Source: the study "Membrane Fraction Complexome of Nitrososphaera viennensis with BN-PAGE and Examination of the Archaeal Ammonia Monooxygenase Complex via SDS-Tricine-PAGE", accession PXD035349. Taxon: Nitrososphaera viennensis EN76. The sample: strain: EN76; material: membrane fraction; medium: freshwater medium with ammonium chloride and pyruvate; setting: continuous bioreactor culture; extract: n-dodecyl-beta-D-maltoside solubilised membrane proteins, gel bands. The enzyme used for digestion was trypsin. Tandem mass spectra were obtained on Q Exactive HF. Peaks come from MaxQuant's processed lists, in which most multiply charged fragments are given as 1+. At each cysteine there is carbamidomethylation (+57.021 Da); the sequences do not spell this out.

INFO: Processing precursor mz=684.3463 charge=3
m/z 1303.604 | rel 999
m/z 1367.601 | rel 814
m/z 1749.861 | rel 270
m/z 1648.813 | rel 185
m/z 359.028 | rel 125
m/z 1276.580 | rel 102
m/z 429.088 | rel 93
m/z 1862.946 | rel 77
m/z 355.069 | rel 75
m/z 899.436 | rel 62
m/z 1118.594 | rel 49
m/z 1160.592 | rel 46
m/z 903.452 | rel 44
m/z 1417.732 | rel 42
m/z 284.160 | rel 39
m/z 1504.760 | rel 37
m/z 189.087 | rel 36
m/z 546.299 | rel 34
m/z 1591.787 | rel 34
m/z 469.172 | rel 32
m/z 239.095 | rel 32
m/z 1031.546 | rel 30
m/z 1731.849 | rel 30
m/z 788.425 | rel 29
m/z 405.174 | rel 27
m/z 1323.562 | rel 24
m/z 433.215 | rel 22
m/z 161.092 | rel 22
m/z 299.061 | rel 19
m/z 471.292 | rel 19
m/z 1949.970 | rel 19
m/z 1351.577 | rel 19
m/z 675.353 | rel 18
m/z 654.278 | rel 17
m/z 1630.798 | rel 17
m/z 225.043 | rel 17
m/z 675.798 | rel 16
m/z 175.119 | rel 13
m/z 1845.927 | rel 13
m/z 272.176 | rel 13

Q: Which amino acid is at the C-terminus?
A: Arginine, symbol R.

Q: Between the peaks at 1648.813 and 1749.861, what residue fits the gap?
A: For a gap of 101.048, the match is threonine (T), with residue mass 101.048.

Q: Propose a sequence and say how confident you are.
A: TSLTGSSSGIEKDLELGNSR
Conf.: 99%

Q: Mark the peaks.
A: 161.092: a2 | 175.119: y1 | 189.087: b2 | 284.160: b3-H2O | 433.215: y4 | 546.299: y5 | 788.425: y7 | 903.452: y8 | 1031.546: y9 | 1160.592: y10 | 1417.732: y13 | 1504.760: y14 | 1591.787: y15 | 1630.798: y16-H2O | 1648.813: y16 | 1731.849: y17-H2O | 1749.861: y17 | 1845.927: y18-NH3 | 1862.946: y18 | 1949.970: y19

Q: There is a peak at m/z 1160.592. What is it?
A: The peak at m/z 1160.592 is the ion y10, which here means the last 10 residues (EKDLELGNSR), charge 1+.

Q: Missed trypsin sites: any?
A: Count: 1. Location: after K12.

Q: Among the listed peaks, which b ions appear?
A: b2.